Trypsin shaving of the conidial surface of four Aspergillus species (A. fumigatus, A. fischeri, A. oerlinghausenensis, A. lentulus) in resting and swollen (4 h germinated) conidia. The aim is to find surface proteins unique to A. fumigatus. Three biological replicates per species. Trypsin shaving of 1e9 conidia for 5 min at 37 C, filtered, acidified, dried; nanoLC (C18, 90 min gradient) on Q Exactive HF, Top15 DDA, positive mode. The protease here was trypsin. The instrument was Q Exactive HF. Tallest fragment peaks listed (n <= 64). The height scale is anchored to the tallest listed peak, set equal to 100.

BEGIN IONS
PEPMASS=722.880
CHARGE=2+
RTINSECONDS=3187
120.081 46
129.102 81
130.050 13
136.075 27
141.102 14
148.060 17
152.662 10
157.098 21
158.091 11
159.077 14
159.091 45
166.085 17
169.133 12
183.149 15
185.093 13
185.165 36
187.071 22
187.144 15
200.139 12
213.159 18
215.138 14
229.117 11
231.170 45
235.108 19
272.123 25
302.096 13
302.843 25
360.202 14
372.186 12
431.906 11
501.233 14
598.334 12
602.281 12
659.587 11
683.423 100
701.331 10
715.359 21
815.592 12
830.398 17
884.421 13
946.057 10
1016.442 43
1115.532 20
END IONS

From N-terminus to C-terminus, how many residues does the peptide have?
Residues: 14.

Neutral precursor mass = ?
Mass (neutral) 1443.745 Da, computed as (m/z − 1.00728) × 2.

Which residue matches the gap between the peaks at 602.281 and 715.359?
Difference 113.078, in line with leucine or isoleucine (L/I) (residue mass 113.084).

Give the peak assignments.
213.159  y2-H2O
231.170  y2
372.186  b4
501.233  b5
602.281  b6
715.359  b7
830.398  b8
1016.442  b10
1115.532  b11

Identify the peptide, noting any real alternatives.
GGKEETLDADVVLV
Posterior probability: 99%

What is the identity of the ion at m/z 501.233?
Ion b5 is the peak at m/z 501.233: the first 5 residues (GGKEE), charge 1+.

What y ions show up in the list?
y2.

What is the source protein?
Dihydrolipoyl dehydrogenase (An07g06840, A0A254UGC9, Aspergillus niger), residues 304 to 317; number of other genes with the same peptide: 5.